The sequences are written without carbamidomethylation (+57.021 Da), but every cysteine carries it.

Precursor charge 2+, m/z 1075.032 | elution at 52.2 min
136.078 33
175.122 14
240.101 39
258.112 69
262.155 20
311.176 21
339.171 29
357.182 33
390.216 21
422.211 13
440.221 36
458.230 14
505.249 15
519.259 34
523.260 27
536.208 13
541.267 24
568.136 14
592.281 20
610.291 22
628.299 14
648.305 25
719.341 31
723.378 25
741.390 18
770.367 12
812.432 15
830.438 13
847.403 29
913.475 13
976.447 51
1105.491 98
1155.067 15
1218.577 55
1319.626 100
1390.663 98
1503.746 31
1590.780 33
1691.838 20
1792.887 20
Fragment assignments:
mz,ion
175.122,y1
262.155,y2
390.216,y3
519.259,y4
648.305,y5
719.341,y6
847.403,y7
976.447,y8
1105.491,y9
1218.577,y10
1319.626,y11
1390.663,y12
1503.746,y13
1590.780,y14
1691.838,y15
1792.887,y16
258.112,b2
357.182,b3
458.230,b4
830.438,b8
240.101,b2-H2O
339.171,b3-H2O
440.221,b4-H2O
541.267,b5-H2O
628.299,b6-H2O
741.390,b7-H2O
812.432,b8-H2O
913.475,b9-H2O
Putative peptide: EQVTTSLATLEEQAEEQSR 99%
Modifications: none; Chemical formula: C87H145N25O38; Monoisotopic mass: 2148.0182 Da; Share of listed intensity explained: 81%; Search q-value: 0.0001; Observed mass: 2148.049 Da

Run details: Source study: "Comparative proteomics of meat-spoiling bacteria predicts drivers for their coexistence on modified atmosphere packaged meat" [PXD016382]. Proteolytic enzyme: trypsin. Measured on Q Exactive HF-X (HCD).